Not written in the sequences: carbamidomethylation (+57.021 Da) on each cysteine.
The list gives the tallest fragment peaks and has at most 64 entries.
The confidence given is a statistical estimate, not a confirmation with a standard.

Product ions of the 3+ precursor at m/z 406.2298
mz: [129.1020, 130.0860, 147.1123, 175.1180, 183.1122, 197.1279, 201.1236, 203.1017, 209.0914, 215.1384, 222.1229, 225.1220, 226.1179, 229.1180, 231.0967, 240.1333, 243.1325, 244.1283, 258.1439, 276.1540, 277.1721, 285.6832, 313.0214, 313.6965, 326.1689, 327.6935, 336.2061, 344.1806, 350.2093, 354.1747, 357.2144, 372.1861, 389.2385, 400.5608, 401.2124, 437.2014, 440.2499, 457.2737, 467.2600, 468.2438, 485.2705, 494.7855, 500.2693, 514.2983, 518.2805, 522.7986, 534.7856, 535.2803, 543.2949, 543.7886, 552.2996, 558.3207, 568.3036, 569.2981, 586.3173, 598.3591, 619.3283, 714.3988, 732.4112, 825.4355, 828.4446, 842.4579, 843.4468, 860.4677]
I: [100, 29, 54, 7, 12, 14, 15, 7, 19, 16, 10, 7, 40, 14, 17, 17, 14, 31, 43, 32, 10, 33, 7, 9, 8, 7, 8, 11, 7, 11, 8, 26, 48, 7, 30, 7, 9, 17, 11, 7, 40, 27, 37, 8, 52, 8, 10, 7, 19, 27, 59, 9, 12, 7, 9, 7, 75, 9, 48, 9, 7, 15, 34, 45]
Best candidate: LDKQITQ(+0.98)LEK
ID confidence: moderate
What each peak is: y1-18 (129.1020), y1-17 (130.0860), y1 (147.1123), int IT-18 (197.1279), a2 (201.1236), int TQ(+0.98)-28 (203.1017), int IT (215.1384), b2 (229.1180), int TQ(+0.98) (231.0967), int Q(+0.98)L (243.1325), int DK (244.1283), y2-18 (258.1439), y2 (276.1540), int ITQ(+0.98)-18 (326.1689), int ITQ(+0.98) (344.1806), b3 (357.2144), int DKQ (372.1861), y3 (389.2385), a4 (457.2737), b4-18 (467.2600), b4-17 (468.2438), b4 (485.2705), y8^2 (494.7855), y4-18 (500.2693), y4 (518.2805), y9-18^2 (543.2949), y9-17^2 (543.7886), y9^2 (552.2996), b5 (598.3591), y5 (619.3283), y6-18 (714.3988), y6 (732.4112), b7 (828.4446), y7-18 (842.4579), y7-17 (843.4468), y7 (860.4677)

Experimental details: The biological material was derived from Homo sapiens. Ions fragmented via HCD.